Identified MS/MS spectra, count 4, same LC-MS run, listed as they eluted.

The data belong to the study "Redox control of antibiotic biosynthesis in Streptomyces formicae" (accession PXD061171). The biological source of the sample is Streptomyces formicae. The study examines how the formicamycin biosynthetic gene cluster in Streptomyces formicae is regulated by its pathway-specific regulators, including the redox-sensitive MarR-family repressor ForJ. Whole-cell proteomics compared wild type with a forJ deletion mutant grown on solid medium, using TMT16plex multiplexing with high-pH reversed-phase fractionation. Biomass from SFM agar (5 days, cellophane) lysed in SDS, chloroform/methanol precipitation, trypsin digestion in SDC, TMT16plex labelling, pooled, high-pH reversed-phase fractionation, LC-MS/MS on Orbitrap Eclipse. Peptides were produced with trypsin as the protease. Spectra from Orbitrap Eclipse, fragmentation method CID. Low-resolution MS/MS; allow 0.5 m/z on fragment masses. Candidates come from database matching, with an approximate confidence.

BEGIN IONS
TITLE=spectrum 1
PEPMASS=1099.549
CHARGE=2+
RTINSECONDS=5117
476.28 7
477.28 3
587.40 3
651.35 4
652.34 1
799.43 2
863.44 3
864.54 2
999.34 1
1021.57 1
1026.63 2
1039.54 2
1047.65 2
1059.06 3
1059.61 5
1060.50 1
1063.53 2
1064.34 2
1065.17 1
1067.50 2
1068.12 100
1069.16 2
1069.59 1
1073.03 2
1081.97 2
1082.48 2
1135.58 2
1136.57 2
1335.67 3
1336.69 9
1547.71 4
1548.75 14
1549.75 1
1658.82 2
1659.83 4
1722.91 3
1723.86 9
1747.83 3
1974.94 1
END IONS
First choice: (+304.21)-M(+15.99)AQPDAENGFLLDGFPR
Assignment confidence: 0.90
Modified residues: a TMTpro tag on the N-terminus and oxidation on M1
Molecular formula: C91[13C]7H149N23[15N]2O30S
Share of listed intensity explained: 16%
Source protein: Adenylate kinase (adk, A0A291QEC6)
Location: 72-88
Species: Streptomyces formicae
Peak labels: 476.28 (y4) | 477.28 (y4 M+1) | 651.35 (b3) | 652.34 (b3 M+1) | 799.43 (y7-H2O) | 863.44 (b5) | 864.54 (b5 M+1) | 1063.53 (b7) | 1335.67 (y12) | 1547.71 (y14) | 1658.82 (y15-NH3) | 1722.91 (b13)

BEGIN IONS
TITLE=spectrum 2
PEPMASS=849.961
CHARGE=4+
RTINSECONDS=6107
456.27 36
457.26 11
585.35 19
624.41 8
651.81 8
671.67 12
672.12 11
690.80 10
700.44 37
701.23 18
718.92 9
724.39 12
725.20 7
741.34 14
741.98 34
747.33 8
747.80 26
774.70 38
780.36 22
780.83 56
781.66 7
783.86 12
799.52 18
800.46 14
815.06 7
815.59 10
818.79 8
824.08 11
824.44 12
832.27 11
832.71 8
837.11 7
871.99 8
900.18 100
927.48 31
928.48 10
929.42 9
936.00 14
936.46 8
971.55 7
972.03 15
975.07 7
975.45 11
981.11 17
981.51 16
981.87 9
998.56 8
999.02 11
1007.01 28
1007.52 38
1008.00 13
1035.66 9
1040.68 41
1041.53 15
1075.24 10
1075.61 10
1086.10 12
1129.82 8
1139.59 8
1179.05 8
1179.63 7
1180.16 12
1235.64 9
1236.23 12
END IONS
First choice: (+304.21)-QVALALRDEVNDLEAAGTSVIQVDEPALR
Assignment confidence: 0.99
Modified residues: a TMTpro tag on the N-terminus
Molecular formula: C140[13C]7H247N39[15N]2O50
Share of listed intensity explained: 32%
Source protein: 5-methyltetrahydropteroyltriglutamate--homocysteine methyltransferase (metE, A0A291QLD3)
Location: 591-619
Species: Streptomyces formicae
Peak labels: 456.27 (y4) | 457.26 (y4 M+1) | 585.35 (y5) | 700.44 (y6) | 799.52 (y7) | 815.06 (b12^2+) | 927.48 (y8) | 928.48 (y8 M+1) | 936.00 (b14^2+) | 971.55 (b15^2+) | 1007.52 (b16^2+) | 1035.66 (b17^2+) | 1040.68 (y9) | 1041.53 (y9 M+1) | 1086.10 (b18^2+) | 1129.82 (b19^2+) | 1139.59 (y10) | 1179.05 (b20^2+) | 1235.64 (b21^2+)

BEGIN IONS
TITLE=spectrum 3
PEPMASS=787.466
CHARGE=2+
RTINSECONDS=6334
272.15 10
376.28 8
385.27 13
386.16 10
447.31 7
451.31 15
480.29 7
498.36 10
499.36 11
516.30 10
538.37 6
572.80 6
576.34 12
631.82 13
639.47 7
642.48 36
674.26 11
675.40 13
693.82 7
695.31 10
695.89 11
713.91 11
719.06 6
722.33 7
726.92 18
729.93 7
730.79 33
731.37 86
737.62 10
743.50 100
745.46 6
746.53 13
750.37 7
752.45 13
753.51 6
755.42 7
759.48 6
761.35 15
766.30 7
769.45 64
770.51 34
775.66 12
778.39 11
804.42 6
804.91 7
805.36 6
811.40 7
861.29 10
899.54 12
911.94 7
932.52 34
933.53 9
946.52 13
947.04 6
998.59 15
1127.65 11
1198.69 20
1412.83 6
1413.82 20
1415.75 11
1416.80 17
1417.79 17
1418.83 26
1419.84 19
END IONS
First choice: (+304.21)-AAEVAADVLAALR
Assignment confidence: 0.99
Modified residues: a TMTpro tag on the N-terminus
Molecular formula: C63[13C]7H121N17[15N]2O21
Share of listed intensity explained: 21%
Source protein: Protein kinase domain-containing protein (KY5_4863, A0A291QDU4)
Location: 153-165
Species: Streptomyces formicae
Peak labels: 376.28 (b1) | 447.31 (b2) | 576.34 (b3) | 642.48 (y6) | 675.40 (b4) | 746.53 (b5) | 778.39 (parent-H2O^2+) | 811.40 (y8-NH3) | 899.54 (y9) | 932.52 (b7) | 933.53 (b7 M+1) | 998.59 (y10) | 1127.65 (y11) | 1198.69 (y12)

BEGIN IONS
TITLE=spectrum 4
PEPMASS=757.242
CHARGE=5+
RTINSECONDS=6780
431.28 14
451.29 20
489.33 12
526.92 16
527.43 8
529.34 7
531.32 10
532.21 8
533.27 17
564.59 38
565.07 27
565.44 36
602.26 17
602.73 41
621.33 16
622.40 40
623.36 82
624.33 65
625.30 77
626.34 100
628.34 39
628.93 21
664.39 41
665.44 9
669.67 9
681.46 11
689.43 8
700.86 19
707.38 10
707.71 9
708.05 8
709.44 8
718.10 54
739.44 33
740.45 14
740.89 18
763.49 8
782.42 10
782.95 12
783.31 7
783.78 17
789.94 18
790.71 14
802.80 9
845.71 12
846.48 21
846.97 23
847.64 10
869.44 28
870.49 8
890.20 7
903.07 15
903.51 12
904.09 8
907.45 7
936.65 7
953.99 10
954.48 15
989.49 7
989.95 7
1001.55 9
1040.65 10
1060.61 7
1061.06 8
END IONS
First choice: (+304.21)-VM(+15.99)QSGK(+304.21)PLLIIAEDVEGEALSTLVVNK(+304.21)
Assignment confidence: 0.99
Modified residues: a TMTpro tag on the N-terminus, oxidation on M2, a TMTpro tag on K6 and a TMTpro tag on K27
Molecular formula: C150[13C]21H292N34[15N]6O51S
Share of listed intensity explained: 22%
Peak labels: 451.29 (y1) | 533.27 (b2-H2O or y7^2+) | 628.34 (b6^2+) | 664.39 (y3) | 665.44 (y3 M+1) | 689.43 (y10^2+) | 718.10 (y11^2+) | 763.49 (y4) | 782.42 (y12^2+) | 789.94 (b9^2+) | 846.48 (b10^2+) | 903.07 (b11^2+) | 954.48 (y15^2+) | 989.49 (y16^2+) | 1060.61 (b14^2+)